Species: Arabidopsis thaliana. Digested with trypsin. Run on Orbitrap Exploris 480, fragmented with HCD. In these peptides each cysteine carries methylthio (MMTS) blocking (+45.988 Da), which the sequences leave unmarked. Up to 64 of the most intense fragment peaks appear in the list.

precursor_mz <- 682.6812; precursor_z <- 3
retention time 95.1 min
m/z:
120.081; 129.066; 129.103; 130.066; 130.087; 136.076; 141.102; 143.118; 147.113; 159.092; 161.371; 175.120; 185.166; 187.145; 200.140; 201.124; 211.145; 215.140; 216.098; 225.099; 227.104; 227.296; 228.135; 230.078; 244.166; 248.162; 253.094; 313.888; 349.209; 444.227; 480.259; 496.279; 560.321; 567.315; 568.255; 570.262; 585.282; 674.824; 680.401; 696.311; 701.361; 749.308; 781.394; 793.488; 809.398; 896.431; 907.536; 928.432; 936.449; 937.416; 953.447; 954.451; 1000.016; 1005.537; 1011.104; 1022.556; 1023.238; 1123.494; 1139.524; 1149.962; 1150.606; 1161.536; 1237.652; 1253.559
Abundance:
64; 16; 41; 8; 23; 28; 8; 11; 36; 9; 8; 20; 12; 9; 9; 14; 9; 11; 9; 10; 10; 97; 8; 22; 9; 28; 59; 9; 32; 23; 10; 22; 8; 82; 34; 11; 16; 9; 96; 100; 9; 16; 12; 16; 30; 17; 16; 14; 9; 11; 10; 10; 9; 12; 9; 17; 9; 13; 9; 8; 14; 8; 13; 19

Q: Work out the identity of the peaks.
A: 120.081 Imm-F, 129.066 internal GA, 129.103 y1-H2O, 130.087 y1-NH3, 147.113 y1, 200.140 internal NI-CO, 201.124 internal LS, 216.098 internal SGA, 225.099 a2, 228.135 internal NI, 230.078 internal DN, 248.162 y2, 253.094 b2, 349.209 y3, 444.227 internal PFAQ, 496.279 y4, 567.315 y5, 568.255 b5, 570.262 b11 2+, 674.824 b13-H2O 2+, 680.401 y6, 696.311 b6, 793.488 y7, 809.398 b7, 896.431 b8, 907.536 y8, 953.447 b9, 954.451 b9 isotope, 1005.537 y9-NH3, 1022.556 y9, 1139.524 b11, 1150.606 y11, 1237.652 y12, 1253.559 b12

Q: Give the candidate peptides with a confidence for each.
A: DHPFAQLSGADNIIAFTTK
Match probability: 0.99

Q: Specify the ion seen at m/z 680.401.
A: m/z 680.401 represents y6, namely the last 6 residues (IAFTTK), charge 1+.

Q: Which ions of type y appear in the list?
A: y1, y2, y3, y4, y5, y6, y7, y8, y9, y11 and y12.